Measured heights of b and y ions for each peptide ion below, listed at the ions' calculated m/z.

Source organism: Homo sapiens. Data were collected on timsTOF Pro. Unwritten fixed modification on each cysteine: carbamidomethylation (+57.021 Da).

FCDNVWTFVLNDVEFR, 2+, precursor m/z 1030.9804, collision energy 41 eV
308.106 ... 1000 = b2
451.230 ... 556 = y3
537.176 ... 889 = b4
636.245 ... 951 = b5
665.325 ... 562 = y5
779.368 ... 799 = y6
822.324 ... 424 = b6
892.452 ... 854 = y7
923.372 ... 403 = b7
991.521 ... 139 = y8
1138.589 ... 590 = y9
1239.637 ... 729 = y10
1425.716 ... 222 = y11

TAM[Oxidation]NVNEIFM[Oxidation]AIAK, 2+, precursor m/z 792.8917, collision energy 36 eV
218.150 ... 531 = y2
320.127 ... 583 = b3
331.234 ... 394 = y3
402.271 ... 543 = y4
434.170 ... 251 = b4
533.239 ... 691 = b5
549.307 ... 223 = y5
647.282 ... 1000 = b6
696.375 ... 994 = y6
776.324 ... 131 = b7
809.459 ... 394 = y7
889.408 ... 383 = b8
938.502 ... 383 = y8
1036.477 ... 491 = b9
1052.544 ... 937 = y9
1151.613 ... 166 = y10
1254.549 ... 320 = b11
1265.656 ... 114 = y11
1367.633 ... 246 = b12

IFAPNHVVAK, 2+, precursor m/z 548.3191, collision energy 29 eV
218.150 ... 329 = y2
261.160 ... 546 = b2
317.218 ... 210 = y3
332.197 ... 329 = b3
416.287 ... 217 = y4
553.346 ... 196 = y5
667.389 ... 432 = y6
680.352 ... 116 = b6
764.441 ... 287 = y7
779.420 ... 150 = b7
835.478 ... 1000 = y8
878.488 ... 172 = b8
949.525 ... 133 = b9
982.547 ... 459 = y9

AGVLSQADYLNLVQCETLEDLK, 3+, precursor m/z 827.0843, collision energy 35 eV
228.134 ... 820 = b3
260.197 ... 60 = y2
341.218 ... 827 = b4
375.224 ... 707 = y3
504.239 ... 780 = y8++
504.266 ... 980 = y4
556.309 ... 240 = b6
568.269 ... 947 = y9++
617.350 ... 867 = y5
617.803 ... 1000 = y10++
627.346 ... 373 = b7
674.345 ... 553 = y11++
718.398 ... 407 = y6
742.373 ... 560 = b8
847.441 ... 273 = y7
905.436 ... 387 = b9
1007.471 ... 287 = y8
1018.520 ... 153 = b10
1026.501 ... 380 = y17++
1132.563 ... 480 = b11
1135.530 ... 293 = y9
1234.598 ... 687 = y10
1245.647 ... 313 = b12
1344.716 ... 73 = b13
1347.682 ... 227 = y11
1461.725 ... 646 = y12

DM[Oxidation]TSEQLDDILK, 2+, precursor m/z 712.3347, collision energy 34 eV
260.197 ... 552 = y2
263.070 ... 546 = b2
364.117 ... 413 = b3
451.149 ... 413 = b4
488.308 ... 878 = y4
580.192 ... 395 = b5
603.335 ... 582 = y5
708.250 ... 291 = b6
716.419 ... 1000 = y6
821.335 ... 262 = b7
844.477 ... 564 = y7
973.520 ... 267 = y8
1060.552 ... 604 = y9
1161.600 ... 622 = y10

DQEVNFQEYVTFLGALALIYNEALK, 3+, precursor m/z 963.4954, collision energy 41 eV
472.204 ... 960 = b4
586.247 ... 900 = b5
733.315 ... 470 = b6
737.383 ... 620 = y6
850.467 ... 1000 = y7
963.551 ... 420 = y8
990.416 ... 780 = b8
1034.588 ... 670 = y9
1153.480 ... 520 = b9
1275.731 ... 560 = y12

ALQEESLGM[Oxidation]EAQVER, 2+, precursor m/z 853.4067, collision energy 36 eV
403.230 ... 1000 = y3
442.230 ... 510 = b4
571.272 ... 393 = b5
658.304 ... 704 = b6
731.368 ... 503 = y6
771.388 ... 759 = b7
935.425 ... 517 = y8
975.445 ... 490 = b9
1048.509 ... 186 = y9
1104.488 ... 241 = b10
1135.541 ... 283 = y10
1175.525 ... 497 = b11
1303.583 ... 931 = b12

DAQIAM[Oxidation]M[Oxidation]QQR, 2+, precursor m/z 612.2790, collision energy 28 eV
303.178 ... 603 = y2
315.130 ... 573 = b3
578.271 ... 305 = y4
646.286 ... 969 = b6
725.307 ... 1000 = y5
796.344 ... 863 = y6
909.428 ... 359 = y7

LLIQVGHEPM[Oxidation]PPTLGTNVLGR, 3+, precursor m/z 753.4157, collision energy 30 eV
227.175 ... 352 = b2
340.259 ... 35 = b3
345.224 ... 199 = y3
468.318 ... 328 = b4
494.285 ... 1000 = b9++
514.298 ... 45 = y10++
558.336 ... 247 = y5
562.825 ... 708 = y11++
567.386 ... 275 = b5
567.802 ... 850 = b10++
624.408 ... 428 = b6
659.383 ... 192 = y6
684.869 ... 240 = y13++
715.379 ... 129 = b13++
716.405 ... 470 = y7
771.921 ... 404 = b14++
800.432 ... 408 = b15++
829.489 ... 310 = y8
846.430 ... 38 = y16++
890.509 ... 275 = b8
895.965 ... 313 = y17++
930.537 ... 199 = y9
959.994 ... 247 = y18++
987.562 ... 254 = b9
1016.536 ... 763 = y19++
1027.589 ... 80 = y10
1124.642 ... 73 = y11
1134.598 ... 380 = b10
1271.678 ... 244 = y12

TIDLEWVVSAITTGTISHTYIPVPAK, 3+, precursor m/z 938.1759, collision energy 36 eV
315.203 ... 1000 = y3
330.166 ... 689 = b3
511.324 ... 926 = y5
572.293 ... 437 = b5
613.351 ... 89 = y11++
692.385 ... 615 = y13++
758.372 ... 533 = b6
857.440 ... 741 = b7
929.009 ... 556 = y18++
956.509 ... 556 = b8
978.544 ... 304 = y19++
1028.078 ... 600 = y20++
1043.541 ... 452 = b9
1185.639 ... 645 = y22++

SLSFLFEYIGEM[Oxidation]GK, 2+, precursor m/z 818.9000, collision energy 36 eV
288.155 ... 852 = b3
351.170 ... 484 = y3
435.224 ... 536 = b4
480.212 ... 161 = y4
537.234 ... 1000 = y5
548.308 ... 490 = b5
650.318 ... 536 = y6
695.376 ... 587 = b6
813.381 ... 845 = y7
942.424 ... 258 = y8
1089.492 ... 729 = y9
1100.566 ... 419 = b9
1202.576 ... 148 = y10
1349.645 ... 426 = y11